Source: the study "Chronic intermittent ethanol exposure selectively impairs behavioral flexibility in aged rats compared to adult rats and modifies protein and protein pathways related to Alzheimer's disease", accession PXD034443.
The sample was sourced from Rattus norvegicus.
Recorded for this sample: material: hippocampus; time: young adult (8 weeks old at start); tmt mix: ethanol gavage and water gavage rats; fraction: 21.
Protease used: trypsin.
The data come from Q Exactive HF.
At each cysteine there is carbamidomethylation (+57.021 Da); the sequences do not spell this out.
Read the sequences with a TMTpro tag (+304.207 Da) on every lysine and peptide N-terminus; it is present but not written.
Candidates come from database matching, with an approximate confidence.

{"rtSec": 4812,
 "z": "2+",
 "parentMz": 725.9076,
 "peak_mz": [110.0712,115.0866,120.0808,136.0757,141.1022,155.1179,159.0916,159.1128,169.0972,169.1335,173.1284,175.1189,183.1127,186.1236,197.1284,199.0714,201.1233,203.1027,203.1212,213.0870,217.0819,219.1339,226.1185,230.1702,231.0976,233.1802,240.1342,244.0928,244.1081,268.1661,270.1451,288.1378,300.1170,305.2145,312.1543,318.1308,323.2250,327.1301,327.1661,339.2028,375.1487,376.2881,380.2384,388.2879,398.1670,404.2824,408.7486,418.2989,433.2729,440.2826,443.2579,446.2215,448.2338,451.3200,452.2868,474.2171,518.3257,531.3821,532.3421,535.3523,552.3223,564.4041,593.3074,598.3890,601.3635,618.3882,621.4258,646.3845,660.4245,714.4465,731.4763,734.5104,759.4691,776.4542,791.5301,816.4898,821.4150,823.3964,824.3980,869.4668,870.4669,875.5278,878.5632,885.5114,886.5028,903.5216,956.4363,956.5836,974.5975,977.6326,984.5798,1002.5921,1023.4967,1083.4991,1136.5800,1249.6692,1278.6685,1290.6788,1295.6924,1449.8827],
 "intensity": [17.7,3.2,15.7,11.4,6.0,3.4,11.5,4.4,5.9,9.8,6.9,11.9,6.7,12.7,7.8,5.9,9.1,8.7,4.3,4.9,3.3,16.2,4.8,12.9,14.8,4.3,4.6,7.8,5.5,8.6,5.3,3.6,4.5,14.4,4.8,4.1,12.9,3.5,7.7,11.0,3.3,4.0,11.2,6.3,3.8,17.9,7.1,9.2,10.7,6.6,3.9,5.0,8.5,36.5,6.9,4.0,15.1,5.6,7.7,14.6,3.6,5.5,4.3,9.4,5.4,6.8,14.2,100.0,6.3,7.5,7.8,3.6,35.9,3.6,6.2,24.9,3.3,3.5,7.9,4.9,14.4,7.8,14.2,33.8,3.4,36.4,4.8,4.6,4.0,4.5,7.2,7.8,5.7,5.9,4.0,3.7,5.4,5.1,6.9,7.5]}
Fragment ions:
mz,ion
219.1339,y2 +SL
404.2824,b1 +V
518.3257,b2 +N
646.3845,b3 +Q
759.4691,b4 +I
816.4898,b5 +G
903.5216,b6 +S
1002.5921,b7 +V
201.1233,y2-H2O
885.5114,b6-H2O
886.5028,b6-NH3
984.5798,b7-H2O
376.2881,a1
618.3882,a3
731.4763,a4
875.5278,a6
974.5975,a7
300.1170,internal TES-H2O
318.1308,internal TES
305.2145,cleaved tag
Hits:
  VNQIGSVTESL, probability 0.75
  VNQIGSVTESI, probability 0.25
Precursor neutral mass: 1449.801 Da